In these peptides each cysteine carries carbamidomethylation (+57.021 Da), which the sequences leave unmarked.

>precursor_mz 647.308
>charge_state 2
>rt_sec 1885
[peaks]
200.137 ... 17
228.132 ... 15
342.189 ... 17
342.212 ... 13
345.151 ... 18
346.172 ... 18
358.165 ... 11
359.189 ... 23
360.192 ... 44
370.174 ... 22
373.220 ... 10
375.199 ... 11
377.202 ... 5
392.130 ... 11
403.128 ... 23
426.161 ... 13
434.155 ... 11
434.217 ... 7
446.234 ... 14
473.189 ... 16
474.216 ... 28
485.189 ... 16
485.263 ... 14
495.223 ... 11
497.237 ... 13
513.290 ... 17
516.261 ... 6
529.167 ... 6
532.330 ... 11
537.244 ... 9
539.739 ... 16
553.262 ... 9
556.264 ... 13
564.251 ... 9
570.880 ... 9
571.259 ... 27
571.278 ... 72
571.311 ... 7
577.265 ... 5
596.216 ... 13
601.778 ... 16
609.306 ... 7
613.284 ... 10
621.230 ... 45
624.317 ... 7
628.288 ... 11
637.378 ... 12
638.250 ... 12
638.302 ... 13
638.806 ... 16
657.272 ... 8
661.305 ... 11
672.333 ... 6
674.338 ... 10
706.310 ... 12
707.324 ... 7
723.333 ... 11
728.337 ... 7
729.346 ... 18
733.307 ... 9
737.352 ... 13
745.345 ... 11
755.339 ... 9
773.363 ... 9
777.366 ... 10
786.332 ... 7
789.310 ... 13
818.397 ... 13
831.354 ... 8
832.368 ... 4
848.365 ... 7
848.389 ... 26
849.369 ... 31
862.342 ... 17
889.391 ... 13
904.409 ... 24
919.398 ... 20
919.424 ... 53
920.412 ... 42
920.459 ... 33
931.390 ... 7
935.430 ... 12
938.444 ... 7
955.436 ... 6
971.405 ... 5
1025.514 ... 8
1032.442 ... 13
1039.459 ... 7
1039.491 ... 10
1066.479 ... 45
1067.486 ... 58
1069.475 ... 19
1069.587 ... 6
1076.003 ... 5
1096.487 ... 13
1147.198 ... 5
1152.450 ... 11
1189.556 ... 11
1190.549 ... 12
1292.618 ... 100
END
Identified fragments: a2 200.137, b2 228.132, y3 359.189, b3 375.199, b4 446.234, y4 474.216, y5-H2O 553.262, y5 571.278, p-H2O++ 638.302, p-NH3++ 638.806, b6-NH3 706.310, b6 723.333, y7-NH3 831.354, y7 848.389, y8 919.424, b8 935.430, y9 1066.479, y9 isotope 1067.486
Interpretation: NLFANYPDPDK
Conf.: 99%
Could also be: none close
Explained intensity: 28%; Backbone bonds with an ion: 6 of 10; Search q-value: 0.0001; Measured neutral mass: 1292.601 Da; Residues whose order the peaks leave open: N1-L2, N5-Y6, P9-K11

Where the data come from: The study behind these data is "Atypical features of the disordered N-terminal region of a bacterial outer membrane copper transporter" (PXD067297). Origin (species): Caulobacter vibrioides NA1000. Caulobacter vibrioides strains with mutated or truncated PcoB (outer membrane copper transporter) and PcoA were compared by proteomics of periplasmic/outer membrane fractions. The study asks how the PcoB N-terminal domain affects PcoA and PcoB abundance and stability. The sample: strain: NA1000; medium: PYE. Cleavage enzyme: trypsin. Acquisition was done on timsTOF Pro.